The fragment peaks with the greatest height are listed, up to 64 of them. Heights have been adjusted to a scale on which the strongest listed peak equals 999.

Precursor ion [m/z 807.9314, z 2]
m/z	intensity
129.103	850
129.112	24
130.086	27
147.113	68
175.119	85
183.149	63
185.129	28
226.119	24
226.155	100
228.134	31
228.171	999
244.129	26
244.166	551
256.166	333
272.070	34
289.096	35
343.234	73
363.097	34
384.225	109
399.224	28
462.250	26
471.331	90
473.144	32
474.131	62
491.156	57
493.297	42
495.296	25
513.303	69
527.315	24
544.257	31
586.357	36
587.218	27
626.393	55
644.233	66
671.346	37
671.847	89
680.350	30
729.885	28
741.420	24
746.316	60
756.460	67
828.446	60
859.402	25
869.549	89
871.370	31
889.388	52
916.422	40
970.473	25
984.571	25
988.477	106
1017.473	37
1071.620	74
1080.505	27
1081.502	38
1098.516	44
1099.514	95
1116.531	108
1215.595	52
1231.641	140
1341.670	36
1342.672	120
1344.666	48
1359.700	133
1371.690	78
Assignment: (+57.02)-VVQC(+57.02)SDLGLDKVPK
Reliability: 0.80
Competing matches: anything else (prob. 0.20)
Measured neutral mass: 1613.848 Da
Peak identities: 129.103 a1 | 130.086 y1-NH3 | 147.113 y1 | 226.155 y2-H2O | 228.134 VQ internal | 228.171 a2 | 244.129 DK internal | 244.166 y2 | 256.166 b2 | 289.096 QC(+57.02) internal | 343.234 y3 | 363.097 C(+57.02)SD internal | 384.225 b3 | 399.224 DLGL internal | 471.331 y4 | 491.156 QC(+57.02)SD internal | 544.257 b4 | 586.357 y5 | 671.346 y12-H2O++ | 671.847 y12-NH3++ | 680.350 y12++ | 729.885 y13++ | 746.316 b6 | 756.460 y7 | 859.402 b7 | 869.549 y8 | 916.422 b8 | 984.571 y9 | 1071.620 y10 | 1231.641 y11 | 1341.670 y12-H2O | 1342.672 y12-NH3 | 1359.700 y12 | 1371.690 b12

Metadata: The sample was prepared from Sus scrofa domesticus. Porcine hearts decellularized and processed to ECM hydrogel; bottom-up proteomics digestion; LC-MS/MS on Q Exactive HF. Recorded for this sample: material: decellularized heart extracellular matrix hydrogel. Digestion protease: trypsin. Tandem mass spectra were obtained on Q Exactive HF by means of HCD fragmentation.